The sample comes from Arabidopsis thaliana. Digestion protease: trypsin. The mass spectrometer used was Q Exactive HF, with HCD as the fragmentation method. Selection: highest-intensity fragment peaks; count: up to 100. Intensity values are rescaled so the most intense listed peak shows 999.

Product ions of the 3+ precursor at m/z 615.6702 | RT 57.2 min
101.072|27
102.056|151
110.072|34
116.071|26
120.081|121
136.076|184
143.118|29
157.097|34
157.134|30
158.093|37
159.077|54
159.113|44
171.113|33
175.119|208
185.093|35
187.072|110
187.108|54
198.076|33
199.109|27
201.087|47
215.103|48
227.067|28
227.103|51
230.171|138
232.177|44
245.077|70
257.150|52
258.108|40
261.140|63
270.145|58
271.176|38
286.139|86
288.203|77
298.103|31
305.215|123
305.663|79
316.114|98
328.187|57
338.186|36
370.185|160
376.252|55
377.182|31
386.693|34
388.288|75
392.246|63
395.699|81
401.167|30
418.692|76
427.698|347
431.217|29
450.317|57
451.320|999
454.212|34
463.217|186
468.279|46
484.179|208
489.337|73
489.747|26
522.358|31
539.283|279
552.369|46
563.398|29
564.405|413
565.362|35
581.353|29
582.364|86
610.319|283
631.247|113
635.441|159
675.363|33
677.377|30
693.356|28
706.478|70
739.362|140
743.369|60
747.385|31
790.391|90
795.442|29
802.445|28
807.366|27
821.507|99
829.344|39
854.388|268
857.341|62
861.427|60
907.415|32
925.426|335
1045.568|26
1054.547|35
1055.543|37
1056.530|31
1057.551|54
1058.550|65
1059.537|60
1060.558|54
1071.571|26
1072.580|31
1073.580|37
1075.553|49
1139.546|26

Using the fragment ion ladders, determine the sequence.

Precursor: m/z 615.6702; charge: 3+; neutral mass: 1843.989 Da.

y series, C-terminal residue first, counted from water plus a proton (19.018):
y1 451.320: +432.302 = K(+304.21)
y2 564.405: +113.085 = L/I
y3 635.441: +71.036 = A
y4 706.478: +71.037 = A
y5 821.507: +115.029 = D
Going from the last y ion to the whole peptide (MH+): 1023.49 = an unread stretch

For the b series, read from the N-terminus and start from a proton (1.007):
b1 392.246: +391.239 = S with the terminal +304.21
b2 539.283: +147.037 = M(+15.99)
b3 610.319: +71.036 = A
b4 739.362: +129.043 = E
b5 854.388: +115.026 = D
b6 925.426: +71.038 = A

b 925.426 plus y 821.507 differs from the neutral mass plus two protons by 99.07 = V

(tmtpro)-SM(ox)AEDAVDAAIK(tmtpro) is the matched peptide, and its calculated mass is 1843.985 Da. These steps cannot tell L from I.

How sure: almost certain
Fragment ions: 451.320 y1, 564.405 y2, 635.441 y3, 706.478 y4, 821.507 y5, 392.246 b1, 539.283 b2, 610.319 b3, 739.362 b4, 854.388 b5, 925.426 b6, 675.363 b4-64, 790.391 b5-64, 861.427 b6-64, 907.415 b6-18, 258.108 internal-DAA, 286.139 internal-DAV, 298.103 internal-AED-18, 316.114 internal-AED, 401.167 internal-DAVD, 102.056 imm(E), 305.215 intact tag